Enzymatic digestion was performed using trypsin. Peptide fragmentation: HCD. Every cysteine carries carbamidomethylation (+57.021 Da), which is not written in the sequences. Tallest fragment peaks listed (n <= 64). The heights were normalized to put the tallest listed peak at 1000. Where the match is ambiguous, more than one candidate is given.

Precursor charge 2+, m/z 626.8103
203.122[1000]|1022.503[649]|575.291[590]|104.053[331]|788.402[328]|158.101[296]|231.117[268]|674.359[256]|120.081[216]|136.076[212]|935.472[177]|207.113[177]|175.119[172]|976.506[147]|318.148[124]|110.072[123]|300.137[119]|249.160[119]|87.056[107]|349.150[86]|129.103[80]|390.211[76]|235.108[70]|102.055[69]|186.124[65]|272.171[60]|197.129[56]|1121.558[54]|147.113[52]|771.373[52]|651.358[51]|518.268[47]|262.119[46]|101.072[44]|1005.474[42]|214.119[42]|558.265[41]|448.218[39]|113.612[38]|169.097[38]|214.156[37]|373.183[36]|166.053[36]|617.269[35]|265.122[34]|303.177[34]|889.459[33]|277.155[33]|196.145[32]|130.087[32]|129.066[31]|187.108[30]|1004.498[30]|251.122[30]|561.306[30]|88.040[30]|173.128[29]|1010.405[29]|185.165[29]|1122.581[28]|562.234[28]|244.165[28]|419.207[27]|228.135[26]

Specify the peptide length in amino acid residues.
A total of 12 residues.

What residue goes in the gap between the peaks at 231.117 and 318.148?
The distance between the peaks is 87.031, which fits the residue mass of serine (S), 87.032.

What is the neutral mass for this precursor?
1251.606 Da, found by subtracting 1.00728 from the m/z and multiplying the difference by 2.

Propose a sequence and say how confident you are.
MVSFNVGQSGAR
Match probability: 0.99
Also possible: nothing close

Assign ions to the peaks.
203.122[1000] a2|1022.503[649] y10|575.291[590] y6|104.053[331] immonium M|788.402[328] y8|158.101[296] ?|231.117[268] b2|674.359[256] y7|120.081[216] immonium F|136.076[212] ?|935.472[177] y9|207.113[177] SF-CO internal|175.119[172] y1|976.506[147] ?|318.148[124] b3|110.072[123] ?|300.137[119] b3-H2O|249.160[119] ?|87.056[107] immonium N|349.150[86] SFN internal|129.103[80] ?|390.211[76] y4|235.108[70] SF internal|102.055[69] ?|186.124[65] NV-CO internal|272.171[60] ?|197.129[56] ?|1121.558[54] ?|147.113[52] ?|771.373[52] y8-NH3|651.358[51] ?|518.268[47] y5|262.119[46] FN internal|101.072[44] immonium Q|1005.474[42] y10-NH3|214.119[42] NV internal|558.265[41] y6-NH3|448.218[39] VSFN internal|113.612[38] ?|169.097[38] VS-H2O internal|214.156[37] ?|373.183[36] y4-NH3|166.053[36] ?|617.269[35] ?|265.122[34] ?|303.177[34] y3|889.459[33] ?|277.155[33] ?|196.145[32] ?|130.087[32] ?|129.066[31] GA internal|187.108[30] VS internal|1004.498[30] y10-H2O|251.122[30] ?|561.306[30] ?|88.040[30] ?|173.128[29] ?|1010.405[29] ?|185.165[29] ?|1122.581[28] ?|562.234[28] b5-NH3|244.165[28] ?|419.207[27] ?|228.135[26] ?

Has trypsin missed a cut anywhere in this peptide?
There are none.